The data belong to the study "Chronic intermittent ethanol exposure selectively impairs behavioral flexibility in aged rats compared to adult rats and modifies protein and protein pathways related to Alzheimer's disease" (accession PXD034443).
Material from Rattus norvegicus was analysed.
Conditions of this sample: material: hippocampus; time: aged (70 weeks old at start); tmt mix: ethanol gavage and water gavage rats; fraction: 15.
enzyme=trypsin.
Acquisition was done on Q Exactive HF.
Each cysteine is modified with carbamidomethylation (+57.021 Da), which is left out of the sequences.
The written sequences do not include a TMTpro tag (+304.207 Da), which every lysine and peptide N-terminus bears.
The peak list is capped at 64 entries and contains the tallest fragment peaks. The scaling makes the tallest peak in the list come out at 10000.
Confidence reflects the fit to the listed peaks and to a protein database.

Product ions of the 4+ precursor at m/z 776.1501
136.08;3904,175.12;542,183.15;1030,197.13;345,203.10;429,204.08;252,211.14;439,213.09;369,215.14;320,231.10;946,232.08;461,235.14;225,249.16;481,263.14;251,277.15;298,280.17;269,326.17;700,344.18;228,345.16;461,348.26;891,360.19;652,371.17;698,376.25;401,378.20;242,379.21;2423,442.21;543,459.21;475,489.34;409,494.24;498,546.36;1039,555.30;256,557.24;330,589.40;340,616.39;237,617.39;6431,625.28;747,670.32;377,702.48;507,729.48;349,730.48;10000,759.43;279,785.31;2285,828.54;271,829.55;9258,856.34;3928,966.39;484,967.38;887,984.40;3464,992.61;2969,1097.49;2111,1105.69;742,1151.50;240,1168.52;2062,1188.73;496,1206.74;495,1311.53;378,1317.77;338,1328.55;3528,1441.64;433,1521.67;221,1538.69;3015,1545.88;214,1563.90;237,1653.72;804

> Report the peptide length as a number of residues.
Peptide length = 25 residues.

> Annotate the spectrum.
136.08 imm. Y
175.12 y(1)
183.15 int PI-CO
197.13 int IT-H2O
203.10 int TE-CO
204.08 int CA-CO
211.14 int PI
213.09 int DP
215.14 int IT
231.10 int TE
232.08 int CA
235.14 int VY-CO
249.16 int YI-CO
263.14 int VY
277.15 int YI
326.17 int IDP
344.18 int ITE
345.16 int ICA
348.26 a(1)
360.19 int YIT-H2O
371.17 int PIC
376.25 b(1)
378.20 int YIT
379.21 y(3)
442.21 int PICA
459.21 int TEID
489.34 b(2)
494.24 y(4)
546.36 b(3)
555.30 int PICAL
589.40 a(4)
617.39 b(4)
625.28 y(5)
702.48 a(5)
730.48 b(5)
785.31 y(6)
829.55 b(6)
856.34 y(7)
966.39 y(8)-H2O
967.38 y(8)-NH3
984.40 y(8)
992.61 b(7)
1097.49 y(9)
1105.69 b(8)
1151.50 y(10)-NH3
1168.52 y(10)
1188.73 b(9)-H2O
1206.74 b(9)
1311.53 y(11)-NH3
1317.77 b(10)-H2O
1328.55 y(11)
1441.64 y(12)
1521.67 y(13)-NH3
1538.69 y(13)
1545.88 b(12)-H2O
1563.90 b(12)
1653.72 y(14)

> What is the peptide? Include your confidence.
  ALGAIVYITEIDPICALQACMDGFR	secure